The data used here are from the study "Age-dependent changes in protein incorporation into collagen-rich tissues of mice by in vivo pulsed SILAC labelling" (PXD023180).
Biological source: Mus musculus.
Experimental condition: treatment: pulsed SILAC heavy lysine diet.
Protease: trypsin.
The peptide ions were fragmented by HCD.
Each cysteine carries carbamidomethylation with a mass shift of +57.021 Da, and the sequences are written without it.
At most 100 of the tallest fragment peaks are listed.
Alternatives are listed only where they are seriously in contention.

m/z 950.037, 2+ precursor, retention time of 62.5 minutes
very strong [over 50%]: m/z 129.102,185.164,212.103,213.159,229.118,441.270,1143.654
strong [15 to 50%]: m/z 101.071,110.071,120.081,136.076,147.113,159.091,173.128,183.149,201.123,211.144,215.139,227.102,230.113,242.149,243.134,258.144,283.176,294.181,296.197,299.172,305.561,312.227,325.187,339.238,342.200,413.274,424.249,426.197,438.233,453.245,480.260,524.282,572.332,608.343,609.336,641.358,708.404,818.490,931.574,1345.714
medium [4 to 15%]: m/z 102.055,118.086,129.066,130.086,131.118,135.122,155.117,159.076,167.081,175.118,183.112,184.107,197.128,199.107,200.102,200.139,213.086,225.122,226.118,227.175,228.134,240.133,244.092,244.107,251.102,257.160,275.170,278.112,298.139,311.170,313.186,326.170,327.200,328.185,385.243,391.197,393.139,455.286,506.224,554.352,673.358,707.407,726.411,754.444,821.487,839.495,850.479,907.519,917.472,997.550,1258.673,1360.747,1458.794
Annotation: 147.113 [y1] | 294.181 [y2] | 480.260 [y3] | 818.490 [y6] | 931.574 [y7] | 1143.654 [y9] | 572.332 [y9²⁺] | 1258.673 [y10] | 1345.714 [y11] | 673.358 [y11²⁺] | 1458.794 [y12] | 213.159 [b2] | 312.227 [b3] | 441.270 [b4] | 554.352 [b5] | 129.102 [y1-H2O] | 130.086 [y1-NH3] | 185.164 [a2] | 413.274 [a4] | 326.170 [PDL internal] | 328.185 [VVE internal] | 339.238 [PLK internal] | 342.200 [VEI internal] | 102.055 [imm E] | 120.081 [imm F] | 159.091 [imm W]
Hits:
#1 LVVEISDPDLPLKWFK [firm]
Bond coverage: 11 of 15
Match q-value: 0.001
Protein: Myosin-binding protein C, fast-type (Mybpc2, Q5XKE0)
Protein's organism: Mus musculus
Residues whose order the peaks leave open: L1-V2, P8-D9, P11-K13